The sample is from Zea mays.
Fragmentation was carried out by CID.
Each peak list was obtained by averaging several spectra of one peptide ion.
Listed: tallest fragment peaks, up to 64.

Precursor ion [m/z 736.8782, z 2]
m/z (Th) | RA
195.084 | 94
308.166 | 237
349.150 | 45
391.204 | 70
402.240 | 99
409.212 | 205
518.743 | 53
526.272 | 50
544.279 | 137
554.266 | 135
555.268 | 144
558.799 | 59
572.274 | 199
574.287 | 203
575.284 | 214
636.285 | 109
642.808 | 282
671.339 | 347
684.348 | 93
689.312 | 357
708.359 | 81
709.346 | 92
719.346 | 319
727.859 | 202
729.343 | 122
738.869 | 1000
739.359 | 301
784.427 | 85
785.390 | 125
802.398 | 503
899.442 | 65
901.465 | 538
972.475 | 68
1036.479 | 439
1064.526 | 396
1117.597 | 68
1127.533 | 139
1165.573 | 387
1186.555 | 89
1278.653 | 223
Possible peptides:
1) GHLTYVLDGDNLR	very high
Modifications: none
Molecular formula: C64H101N19O21
Share of listed intensity explained: 54%
Residues whose order the peaks leave open: G9-D10, N11-R13
Annotated peaks: 901.465 is y8+, 802.398 is y7+, 1064.526 is y9+, 1165.573 is y10+, 689.312 is y6+, 671.339 is b6+, 308.166 is b3+, 1278.653 is y11+, 409.212 is b4+, 574.287 is y5+, 727.859 is parent-H2O++, 572.274 is b5+, 544.279 is a5+, 554.266 is b5-H2O+, 402.240 is y3+, 195.084 is b2+, 784.427 is b7+, 708.359 is y12++, 391.204 is b4-H2O+, 899.442 is b8+